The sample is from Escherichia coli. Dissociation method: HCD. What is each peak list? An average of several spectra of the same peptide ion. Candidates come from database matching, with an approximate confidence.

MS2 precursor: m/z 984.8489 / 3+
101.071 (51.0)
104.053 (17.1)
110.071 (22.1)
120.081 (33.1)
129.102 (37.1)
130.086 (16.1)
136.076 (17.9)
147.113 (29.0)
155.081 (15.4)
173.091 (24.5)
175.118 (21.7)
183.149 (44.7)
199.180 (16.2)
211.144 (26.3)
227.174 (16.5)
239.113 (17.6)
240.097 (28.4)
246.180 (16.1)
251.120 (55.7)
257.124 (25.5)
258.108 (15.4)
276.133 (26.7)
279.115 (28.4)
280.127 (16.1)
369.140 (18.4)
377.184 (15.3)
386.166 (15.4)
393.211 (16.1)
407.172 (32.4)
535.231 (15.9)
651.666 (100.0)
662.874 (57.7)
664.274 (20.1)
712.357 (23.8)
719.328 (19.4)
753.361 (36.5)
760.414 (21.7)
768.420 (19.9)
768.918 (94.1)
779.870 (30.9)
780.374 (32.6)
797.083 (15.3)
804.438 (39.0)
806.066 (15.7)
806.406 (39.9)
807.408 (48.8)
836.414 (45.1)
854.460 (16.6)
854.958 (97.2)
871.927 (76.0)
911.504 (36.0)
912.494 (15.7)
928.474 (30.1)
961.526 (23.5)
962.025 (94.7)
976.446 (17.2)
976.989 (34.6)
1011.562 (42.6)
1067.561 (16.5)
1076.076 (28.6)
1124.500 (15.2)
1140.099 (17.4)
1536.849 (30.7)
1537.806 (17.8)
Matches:
1. PAIIYGGKEAPLAIELDHDKVMNMQAK - toss-up, 60%
2. none of these - toss-up, 40%
Fragment ions: 101.071 imm(Q) | 104.053 imm(M) | 110.071 imm(H) | 129.102 y(1)-H2O | 130.086 y(1)-NH3 | 136.076 imm(Y) | 147.113 y(1) | 779.870 y(13)++ | 780.374 y(13)++ isotope | 836.414 y(14)++ | 871.927 y(15)++ | 911.504 b(9)-H2O | 912.494 b(9)-H2O isotope | 928.474 y(16)++ | 976.989 y(17)++